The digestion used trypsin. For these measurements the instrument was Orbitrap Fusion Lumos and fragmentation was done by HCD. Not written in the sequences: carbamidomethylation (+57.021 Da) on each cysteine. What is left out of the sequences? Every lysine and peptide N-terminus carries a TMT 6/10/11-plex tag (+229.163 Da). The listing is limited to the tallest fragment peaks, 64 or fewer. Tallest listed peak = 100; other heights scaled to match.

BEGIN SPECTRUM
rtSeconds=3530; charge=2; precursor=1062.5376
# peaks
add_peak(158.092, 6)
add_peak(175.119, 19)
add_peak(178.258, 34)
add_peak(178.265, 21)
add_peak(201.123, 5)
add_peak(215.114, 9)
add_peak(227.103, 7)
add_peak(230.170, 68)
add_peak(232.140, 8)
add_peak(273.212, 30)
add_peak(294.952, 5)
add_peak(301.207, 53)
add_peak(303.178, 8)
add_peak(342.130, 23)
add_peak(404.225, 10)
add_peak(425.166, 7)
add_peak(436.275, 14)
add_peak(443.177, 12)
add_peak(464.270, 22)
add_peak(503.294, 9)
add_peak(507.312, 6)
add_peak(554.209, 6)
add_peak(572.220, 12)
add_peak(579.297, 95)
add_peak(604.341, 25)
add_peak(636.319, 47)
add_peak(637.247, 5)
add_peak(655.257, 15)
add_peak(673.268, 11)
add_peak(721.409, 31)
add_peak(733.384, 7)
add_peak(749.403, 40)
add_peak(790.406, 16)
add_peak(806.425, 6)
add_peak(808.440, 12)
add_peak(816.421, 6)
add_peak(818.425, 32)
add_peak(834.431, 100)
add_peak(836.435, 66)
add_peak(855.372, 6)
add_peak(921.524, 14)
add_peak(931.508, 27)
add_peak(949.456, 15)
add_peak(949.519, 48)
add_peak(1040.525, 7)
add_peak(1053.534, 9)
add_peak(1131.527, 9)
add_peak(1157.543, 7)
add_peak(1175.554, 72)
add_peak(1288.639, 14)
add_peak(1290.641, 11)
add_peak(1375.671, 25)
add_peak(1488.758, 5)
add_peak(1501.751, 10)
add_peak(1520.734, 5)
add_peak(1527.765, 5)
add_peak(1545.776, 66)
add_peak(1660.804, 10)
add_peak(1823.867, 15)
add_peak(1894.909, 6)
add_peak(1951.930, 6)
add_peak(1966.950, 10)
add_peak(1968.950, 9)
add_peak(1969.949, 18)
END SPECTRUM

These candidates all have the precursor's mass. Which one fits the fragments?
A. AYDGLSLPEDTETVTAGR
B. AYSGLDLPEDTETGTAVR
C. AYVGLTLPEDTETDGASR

Option A.

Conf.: high, 99%
Ions assigned: 158.092 is y1-NH3+ | 175.119 is y1+ | 201.123 is internal-LS | 215.114 is y2-NH3+ | 227.103 is internal-PE | 230.170 is cleaved tag | 232.140 is y2+ | 273.212 is a1+ | 301.207 is b1+ | 303.178 is y3+ | 342.130 is internal-PED | 404.225 is y4+ | 436.275 is a2+ | 443.177 is internal-PEDT | 464.270 is b2+ | 503.294 is y5+ | 572.220 is internal-PEDTE | 579.297 is b3+ | 604.341 is y6+ | 636.319 is b4+ | 673.268 is internal-PEDTET | 721.409 is a5+ | 733.384 is y7+ | 749.403 is b5+ | 808.440 is a6+ | 816.421 is y8-H2O+ | 818.425 is b6-H2O+ | 834.431 is y8+ | 836.435 is b6+ | 921.524 is a7+ | 931.508 is b7-H2O+ | 949.456 is y9+ | 949.519 is b7+ | 1053.534 is precursor-H2O++ | 1157.543 is y11-H2O+ | 1175.554 is y11+ | 1288.639 is y12+ | 1290.641 is b10+ | 1375.671 is y13+ | 1488.758 is y14+ | 1520.734 is b12+ | 1527.765 is y15-H2O+ | 1545.776 is y15+ | 1660.804 is y16+ | 1823.867 is y17+